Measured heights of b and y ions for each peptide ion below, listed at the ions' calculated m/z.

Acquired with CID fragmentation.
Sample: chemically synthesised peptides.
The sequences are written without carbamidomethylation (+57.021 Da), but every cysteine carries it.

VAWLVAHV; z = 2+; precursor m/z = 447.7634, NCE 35
(171.1128,2600) b2
(255.1452,600) y2
(326.1823,2300) y3
(357.1921,3000) b3
(362.7107,10000) y6++
(389.2239,2300) b7++
(398.2292,500) y7++
(425.2507,6299) y4
(470.2762,2400) b4
(538.3348,4600) y5
(569.3446,1500) b5
(640.3817,400) b6
(724.4141,9902) y6
(777.4406,800) b7
(795.4512,900) y7

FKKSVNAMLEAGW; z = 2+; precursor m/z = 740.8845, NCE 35
(262.1186,2424) y2
(276.1707,1212) b2
(333.1557,2323) y3
(388.2267,1010) b7++
(404.2656,707) b3
(453.7469,606) b8++
(462.1983,1818) y4
(491.2976,808) b4
(510.2890,1515) b9++
(574.8102,2727) b10++
(575.2824,4443) y5
(590.3661,3132) b5
(603.3028,1111) y11++
(610.3288,8989) b11++
(638.8395,10000) b12++
(667.3503,2323) y12++
(704.4090,3635) b6
(706.3229,2627) y6
(775.4461,4041) b7
(777.3600,1919) y7
(891.4029,2020) y8
(906.4866,7070) b8
(990.4713,1313) y9
(1019.5707,9194) b9
(1077.5034,606) y10
(1148.6133,7778) b10
(1205.5983,3838) y11
(1219.6504,4749) b11
(1276.6719,2222) b12

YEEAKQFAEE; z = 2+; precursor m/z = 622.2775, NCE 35
(277.1030,1100) y2
(293.1132,3401) b2
(311.1476,200) b5++
(348.1401,1100) y3
(375.1768,100) b6++
(376.1847,200) y6++
(411.7032,200) y7++
(422.1558,1400) b3
(448.7111,400) b7++
(476.2245,1000) y8++
(484.2296,700) b8++
(493.1929,2800) b4
(495.2086,900) y4
(540.7458,2500) y9++
(548.7509,10000) b9++
(749.3464,1200) b6
(751.3621,2300) y6
(822.3992,2800) y7
(896.4149,3101) b7
(951.4418,6602) y8
(967.4520,6602) b8
(1080.4844,300) y9
(1096.4945,3799) b9

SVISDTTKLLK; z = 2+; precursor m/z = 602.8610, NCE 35
(187.1077,1899) b2
(260.1969,900) y2
(300.1918,500) b3
(373.2809,400) y3
(387.2238,200) b4
(409.7527,200) y7++
(453.2687,1000) y8++
(473.2662,200) b9++
(501.3759,500) y4
(502.2508,300) b5
(509.8108,10000) y9++
(559.3450,500) y10++
(703.4713,1100) y6
(704.3461,400) b7
(818.4982,1500) y7
(832.4411,300) b8
(905.5302,4900) y8
(945.5251,900) b9
(1018.6143,2600) y9
(1058.6093,1200) b10

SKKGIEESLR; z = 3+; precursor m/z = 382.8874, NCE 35
(175.1190,3513) y1
(188.1212,270) y3++
(201.1290,540) b4++
(216.1343,1081) b2
(252.6425,270) y4++
(257.6710,811) b5++
(288.2030,2974) y2
(317.1638,270) y5++
(322.1923,2433) b6++
(344.2292,1621) b3
(373.7058,4595) y6++
(375.2350,10000) y3
(401.2507,811) b4
(402.2165,540) y7++
(430.2296,540) b8++
(466.2640,7568) y8++
(486.7717,2433) b9++
(504.2776,9458) y4
(514.3348,1621) b5
(530.3115,2433) y9++
(633.3203,1892) y5
(643.3774,540) b6
(803.4258,540) y7

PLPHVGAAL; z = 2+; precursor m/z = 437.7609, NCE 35
(132.1019,400) y1
(203.1390,600) y2
(211.1441,2800) b2
(331.1976,500) y4
(332.6925,300) y7++
(336.6950,800) b7++
(372.2136,3201) b8++
(389.2345,200) y8++
(430.2660,900) y5
(445.2558,500) b4
(544.3242,1200) b5
(601.3456,200) b6
(664.3777,10000) y7
(672.3828,800) b7
(743.4199,1500) b8
(777.4617,300) y8

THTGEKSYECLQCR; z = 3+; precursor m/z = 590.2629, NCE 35
(239.1139,2400) b2
(335.1496,400) y2
(340.1616,400) b3
(368.6651,200) y5++
(463.2082,900) y3
(514.7180,200) y7++
(517.2329,200) b9++
(526.2256,200) b5
(558.2341,400) y8++
(576.2922,800) y4
(622.2816,300) y9++
(654.3206,400) b6
(715.3136,3899) y11++
(717.8195,100) b12++
(736.3229,1000) y5
(765.8374,10000) y12++
(797.8348,100) b13++
(865.3655,400) y6
(1028.4288,200) y7
(1115.4608,200) y8

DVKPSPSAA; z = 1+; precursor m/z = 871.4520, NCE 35
(345.1768,2900) y4
(432.2089,300) y5
(440.2504,1300) b4
(527.2824,1400) b5
(529.2617,10000) y6
(624.3351,100) b6
(657.3566,2300) y7
(711.3672,400) b7
(756.4250,7900) y8
(782.4043,1899) b8

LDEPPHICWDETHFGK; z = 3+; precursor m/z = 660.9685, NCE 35
(229.1183,1000) b2
(351.2027,200) y3
(358.1609,600) b3
(417.1931,100) y7++
(488.2616,100) y4
(510.2327,200) y8++
(574.7633,100) b9++
(589.3093,400) y5
(590.2480,300) y9++
(632.2768,400) b10++
(646.7900,400) y10++
(689.3253,100) b6
(696.7981,200) b11++
(715.3195,400) y11++
(718.3519,400) y6
(763.8459,1600) y12++
(802.4094,100) b7
(812.3723,10000) y13++
(815.8514,400) b13++
(833.3788,300) y7
(876.8936,5400) y14++
(889.3856,300) b14++
(934.4070,4399) y15++
(1019.4581,200) y8
(1179.4888,100) y9

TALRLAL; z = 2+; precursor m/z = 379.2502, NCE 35
(132.1019,1100) y1
(173.0921,3301) b2
(203.1390,500) y2
(286.1761,400) b3
(293.2078,100) y5++
(313.7029,2200) b6++
(316.2231,300) y3
(328.7263,200) y6++
(442.2773,600) b4
(472.3242,1100) y4
(555.3613,800) b5
(585.4083,10000) y5
(626.3984,4199) b6
(656.4454,400) y6

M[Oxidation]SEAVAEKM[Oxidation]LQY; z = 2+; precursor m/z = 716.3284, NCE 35
(235.0747,300) b2
(310.1397,500) y2
(364.1173,500) b3
(423.2238,200) y3
(435.1544,900) b4
(499.2548,100) y8++
(505.2201,300) b9++
(534.2228,1700) b5
(534.7733,400) y9++
(561.7621,1100) b10++
(570.2592,1700) y4
(599.2946,100) y10++
(605.2599,700) b6
(625.7914,10000) b11++
(698.3542,1801) y5
(734.3026,1100) b7
(827.3968,1000) y6
(862.3975,400) b8
(898.4339,2900) y7
(997.5023,900) y8
(1009.4329,700) b9
(1068.5394,500) y9
(1122.5170,2100) b10
(1197.5820,200) y10

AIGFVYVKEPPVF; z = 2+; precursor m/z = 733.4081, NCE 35
(242.1499,300) b3
(358.7025,200) y6++
(362.2074,800) y3
(389.2183,1200) b4
(459.2602,7900) y4
(488.2867,2300) b5
(489.7684,500) y8++
(504.2816,100) b9++
(539.3026,300) y9++
(552.8080,600) b10++
(588.3028,700) y5
(601.3344,1300) b11++
(612.8368,400) y10++
(641.3475,1300) y11++
(651.3501,10000) b6
(697.8896,500) y12++
(716.3978,5400) y6
(750.4185,2300) b7
(815.4662,4299) y7
(878.5134,700) b8
(978.5295,8701) y8
(1007.5560,8999) b9
(1077.5979,3799) y9
(1104.6088,400) b10
(1224.6664,200) y10
(1281.6877,700) y11
(1300.7300,400) b12

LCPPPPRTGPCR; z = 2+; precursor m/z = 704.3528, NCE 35
(274.1220,200) b2
(468.2275,100) b4
(470.7427,400) y8++
(489.2238,600) y4
(519.2691,500) y9++
(567.7955,10000) y10++
(590.2715,500) y5
(647.8108,900) y11++
(818.4341,200) b7
(940.4781,300) y8
(1037.5309,400) y9
(1134.5836,700) y10
(1233.5867,200) b11

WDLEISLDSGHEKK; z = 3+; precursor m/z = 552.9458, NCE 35
(202.6288,100) y3++
(275.2078,800) y2
(299.6690,100) y5++
(302.1135,1200) b2
(343.1850,1600) y6++
(400.6985,700) y7++
(404.2504,100) y3
(415.1976,400) b3
(457.2405,1500) y8++
(500.7565,4299) y9++
(541.3093,6201) y4
(544.2402,1000) b4
(557.2986,1400) y10++
(598.3307,200) y5
(621.8199,3000) y11++
(627.2935,100) b11++
(657.3243,200) b5
(678.3619,10000) y12++
(685.3628,900) y6
(691.8148,600) b12++
(735.8754,5400) y13++
(755.8622,800) b13++
(800.3897,200) y7